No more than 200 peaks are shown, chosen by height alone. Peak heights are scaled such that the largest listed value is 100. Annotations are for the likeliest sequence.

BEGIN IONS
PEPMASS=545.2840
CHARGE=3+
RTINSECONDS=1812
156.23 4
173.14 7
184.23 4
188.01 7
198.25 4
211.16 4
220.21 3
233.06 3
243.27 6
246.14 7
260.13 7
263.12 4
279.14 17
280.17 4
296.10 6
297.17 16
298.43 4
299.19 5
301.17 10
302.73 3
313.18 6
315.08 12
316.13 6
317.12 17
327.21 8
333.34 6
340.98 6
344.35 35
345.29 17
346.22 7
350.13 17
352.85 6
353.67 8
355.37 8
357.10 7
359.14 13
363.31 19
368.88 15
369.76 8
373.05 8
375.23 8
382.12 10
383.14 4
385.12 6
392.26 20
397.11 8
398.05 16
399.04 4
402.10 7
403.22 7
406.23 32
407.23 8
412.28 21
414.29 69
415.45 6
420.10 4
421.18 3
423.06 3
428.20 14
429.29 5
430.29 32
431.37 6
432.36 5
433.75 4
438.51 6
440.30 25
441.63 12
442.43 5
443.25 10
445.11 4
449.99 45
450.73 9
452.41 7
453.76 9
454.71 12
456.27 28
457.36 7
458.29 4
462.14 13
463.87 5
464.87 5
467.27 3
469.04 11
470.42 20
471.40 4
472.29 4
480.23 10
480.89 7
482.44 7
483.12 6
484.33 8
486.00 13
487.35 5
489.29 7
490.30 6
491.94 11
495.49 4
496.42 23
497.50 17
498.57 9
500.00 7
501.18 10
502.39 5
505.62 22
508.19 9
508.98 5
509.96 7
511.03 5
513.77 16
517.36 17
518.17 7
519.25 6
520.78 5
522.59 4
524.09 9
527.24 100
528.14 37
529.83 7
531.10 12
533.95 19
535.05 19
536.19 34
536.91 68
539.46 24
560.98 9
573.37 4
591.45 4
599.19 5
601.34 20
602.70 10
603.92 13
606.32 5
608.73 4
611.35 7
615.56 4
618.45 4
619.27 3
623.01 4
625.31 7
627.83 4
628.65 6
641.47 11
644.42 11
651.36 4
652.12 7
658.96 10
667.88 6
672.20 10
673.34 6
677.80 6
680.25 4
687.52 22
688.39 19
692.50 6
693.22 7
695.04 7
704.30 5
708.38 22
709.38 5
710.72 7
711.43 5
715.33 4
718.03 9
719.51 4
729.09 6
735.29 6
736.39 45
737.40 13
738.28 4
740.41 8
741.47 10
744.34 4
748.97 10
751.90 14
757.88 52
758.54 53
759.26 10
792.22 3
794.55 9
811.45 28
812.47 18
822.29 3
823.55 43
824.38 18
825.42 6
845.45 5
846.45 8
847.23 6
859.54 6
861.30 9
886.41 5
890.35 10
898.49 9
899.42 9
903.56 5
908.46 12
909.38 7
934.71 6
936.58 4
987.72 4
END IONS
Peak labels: y3+ +YVT = 382.12; y6+ +PEK = 736.39; y7+ +S = 823.55; y7++ = 412.28; y8+ +L = 936.58; y8++ = 469.04; y9++ +P = 517.36; y13++ = 751.90; b2+ +MQ = 260.13; b5+ +RGQ = 601.34; b7+ +PL = 811.45; b7++ = 406.23; b8+ +S = 898.49; b8++ = 449.99; b12++ = 708.38; b13++ +V = 757.88; b4-NH3+ = 456.27; precursor-H2O+++ = 539.46; b4-NH3+ isotope = 457.36; y6+ isotope = 737.40; b7+ isotope = 812.47; y7+ isotope = 824.38
Call: MQRGQPLSPEKYVT
Confidence: firm, 99%
Other candidates: none found
Monoisotopic mass: 1632.8294 Da | Share of listed intensity explained: 21% | Backbone bonds with an ion: 9 of 13 | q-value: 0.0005 | Source protein: Immunoglobulin heavy constant mu (IGHM, P01871) | Residues: 366-379 | Protein's organism: Homo sapiens | Precursor neutral mass: 1632.830 Da | Termini: one end was not made by the enzyme

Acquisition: Origin (species): Homo sapiens. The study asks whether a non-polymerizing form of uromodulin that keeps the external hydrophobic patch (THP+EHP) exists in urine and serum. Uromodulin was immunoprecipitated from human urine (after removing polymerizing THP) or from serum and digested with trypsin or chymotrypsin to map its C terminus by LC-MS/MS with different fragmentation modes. Conditions of this sample: method: Orbitrap Fusion Lumos, chymotrypsin digest, CID. The proteins had been digested by chymotrypsin. How were the ions fragmented? By CID. Fragments were measured at unit resolution, so match them within 0.5 m/z.